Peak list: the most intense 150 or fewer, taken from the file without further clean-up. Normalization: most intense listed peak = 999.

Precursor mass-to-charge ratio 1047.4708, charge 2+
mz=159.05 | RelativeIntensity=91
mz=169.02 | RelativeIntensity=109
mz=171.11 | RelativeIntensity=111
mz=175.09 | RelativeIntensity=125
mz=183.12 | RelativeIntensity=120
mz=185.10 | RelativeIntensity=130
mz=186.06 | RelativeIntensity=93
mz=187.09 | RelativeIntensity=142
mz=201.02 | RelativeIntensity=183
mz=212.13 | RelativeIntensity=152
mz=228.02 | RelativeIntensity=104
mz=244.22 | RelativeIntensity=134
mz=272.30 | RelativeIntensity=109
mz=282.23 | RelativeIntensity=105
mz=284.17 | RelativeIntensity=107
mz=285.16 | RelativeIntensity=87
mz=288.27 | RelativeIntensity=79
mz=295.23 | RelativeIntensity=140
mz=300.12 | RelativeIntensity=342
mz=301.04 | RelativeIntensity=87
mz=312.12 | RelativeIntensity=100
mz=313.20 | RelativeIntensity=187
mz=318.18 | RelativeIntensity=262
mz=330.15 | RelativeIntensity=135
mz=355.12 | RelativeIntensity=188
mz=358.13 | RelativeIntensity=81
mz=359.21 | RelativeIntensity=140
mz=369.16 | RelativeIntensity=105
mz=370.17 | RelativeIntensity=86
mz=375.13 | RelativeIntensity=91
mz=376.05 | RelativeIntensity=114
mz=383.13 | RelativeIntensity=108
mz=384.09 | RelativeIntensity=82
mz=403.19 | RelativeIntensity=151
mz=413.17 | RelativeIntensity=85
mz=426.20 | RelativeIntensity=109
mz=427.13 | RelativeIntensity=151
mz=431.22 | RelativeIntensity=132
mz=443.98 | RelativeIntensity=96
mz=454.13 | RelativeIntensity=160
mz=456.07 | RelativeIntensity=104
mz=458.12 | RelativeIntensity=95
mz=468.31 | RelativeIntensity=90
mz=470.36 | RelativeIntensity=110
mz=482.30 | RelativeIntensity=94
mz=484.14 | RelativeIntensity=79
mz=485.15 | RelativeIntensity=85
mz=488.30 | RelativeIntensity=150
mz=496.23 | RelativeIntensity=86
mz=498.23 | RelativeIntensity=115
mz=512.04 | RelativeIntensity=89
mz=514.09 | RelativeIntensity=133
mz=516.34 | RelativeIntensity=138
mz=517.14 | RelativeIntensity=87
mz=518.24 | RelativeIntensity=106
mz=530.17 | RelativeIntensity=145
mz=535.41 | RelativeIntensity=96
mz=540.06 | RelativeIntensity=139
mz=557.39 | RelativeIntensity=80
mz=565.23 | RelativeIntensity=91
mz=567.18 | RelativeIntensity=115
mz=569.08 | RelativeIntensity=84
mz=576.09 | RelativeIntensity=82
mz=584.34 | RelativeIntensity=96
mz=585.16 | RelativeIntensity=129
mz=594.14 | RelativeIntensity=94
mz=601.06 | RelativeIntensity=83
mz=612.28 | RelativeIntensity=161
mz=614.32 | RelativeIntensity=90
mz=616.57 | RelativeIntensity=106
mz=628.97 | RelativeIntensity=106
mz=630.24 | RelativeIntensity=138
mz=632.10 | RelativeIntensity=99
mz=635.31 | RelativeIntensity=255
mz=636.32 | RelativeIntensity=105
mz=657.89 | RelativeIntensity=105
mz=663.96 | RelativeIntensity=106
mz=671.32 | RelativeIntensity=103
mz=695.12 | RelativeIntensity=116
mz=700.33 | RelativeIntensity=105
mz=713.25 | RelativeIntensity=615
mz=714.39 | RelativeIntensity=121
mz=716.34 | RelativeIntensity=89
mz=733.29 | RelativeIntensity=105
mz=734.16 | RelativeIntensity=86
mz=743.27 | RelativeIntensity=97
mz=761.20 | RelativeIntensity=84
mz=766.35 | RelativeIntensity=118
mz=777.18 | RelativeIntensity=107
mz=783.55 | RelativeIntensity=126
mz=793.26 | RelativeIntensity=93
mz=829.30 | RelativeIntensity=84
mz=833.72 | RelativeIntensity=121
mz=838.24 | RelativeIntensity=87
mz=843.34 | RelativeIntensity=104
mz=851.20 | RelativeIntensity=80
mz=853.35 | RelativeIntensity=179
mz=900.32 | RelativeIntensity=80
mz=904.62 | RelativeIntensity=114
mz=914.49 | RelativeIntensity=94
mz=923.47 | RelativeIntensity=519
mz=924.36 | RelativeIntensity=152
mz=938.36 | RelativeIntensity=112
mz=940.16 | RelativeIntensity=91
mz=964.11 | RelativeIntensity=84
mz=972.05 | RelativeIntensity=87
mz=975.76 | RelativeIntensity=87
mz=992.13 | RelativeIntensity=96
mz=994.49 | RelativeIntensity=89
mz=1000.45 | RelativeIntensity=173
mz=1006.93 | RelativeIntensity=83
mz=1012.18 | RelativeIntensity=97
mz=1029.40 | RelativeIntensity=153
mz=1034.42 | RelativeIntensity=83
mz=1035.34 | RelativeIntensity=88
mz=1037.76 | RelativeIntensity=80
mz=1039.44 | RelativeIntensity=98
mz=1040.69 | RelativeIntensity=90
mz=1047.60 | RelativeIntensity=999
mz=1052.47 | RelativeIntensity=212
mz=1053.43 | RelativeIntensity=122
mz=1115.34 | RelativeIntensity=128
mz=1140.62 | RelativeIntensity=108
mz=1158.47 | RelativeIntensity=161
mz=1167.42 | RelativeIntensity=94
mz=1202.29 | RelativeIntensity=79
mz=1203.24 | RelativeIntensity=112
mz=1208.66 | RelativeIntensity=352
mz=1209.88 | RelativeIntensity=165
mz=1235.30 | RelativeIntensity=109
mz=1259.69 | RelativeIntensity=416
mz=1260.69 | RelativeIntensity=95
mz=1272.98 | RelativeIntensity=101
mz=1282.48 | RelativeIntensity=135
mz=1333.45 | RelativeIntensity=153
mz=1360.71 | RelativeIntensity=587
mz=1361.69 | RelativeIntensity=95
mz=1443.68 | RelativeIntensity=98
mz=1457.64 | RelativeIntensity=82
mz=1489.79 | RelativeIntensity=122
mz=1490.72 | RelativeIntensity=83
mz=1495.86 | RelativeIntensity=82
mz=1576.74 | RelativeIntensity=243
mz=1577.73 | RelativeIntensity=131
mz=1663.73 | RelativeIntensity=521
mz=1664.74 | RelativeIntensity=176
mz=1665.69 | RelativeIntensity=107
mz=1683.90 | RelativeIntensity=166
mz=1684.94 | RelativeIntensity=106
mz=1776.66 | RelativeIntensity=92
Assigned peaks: 175.09 y1 +R, 288.27 y2 +L, 359.21 y3 +A, 488.30 y4 +E, 635.31 y5 +F, 766.35 y6 +M, 853.35 y7 +S, 1000.45 y8 +F, 1259.69 y11 +GSD, 1360.71 y12 +T, 1489.79 y13 +E, 1576.74 y14 +S, 1663.73 y15 +S, 1776.66 y16 +I, 318.18 b3 +STE, 431.22 b4 +I, 518.24 b5 +S, 171.11 b2-H2O, 300.12 b3-H2O, 413.17 b4-H2O, 716.34 b7-H2O, 403.19 a4, 636.32 y5 iso1, 1260.69 y11 iso1, 1361.69 y12 iso1, 1490.72 y13 iso1, 1577.73 y14 iso1, 1664.74 y15 iso1
Top hit: STEISSETGSDFSMFEALR
Chance of being right: 0.99
Molecular formula: C88H136N22O35S
Monoisotopic mass: 2092.9259 Da
Mass error: +0.5 ppm
Matched intensity: 25%
Bonds covered: 14 of 18
Protein match: Pericentriolar material 1 protein (PCM1, Q15154)
Location: 1364-1382
Taxon: Homo sapiens
Precursor neutral mass: 2092.927 Da
Residues the ladder does not order: S1-E3, G9-D11

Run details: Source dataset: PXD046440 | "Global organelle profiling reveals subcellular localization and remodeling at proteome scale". The study covers Homo sapiens and Human coronavirus OC43. Sample conditions: strain: HEK293; material: cells. The digestion used trypsin. Fragmentation: HCD; instrument: Orbitrap Fusion Lumos. The fragment scans are low resolution (about ±0.5 m/z).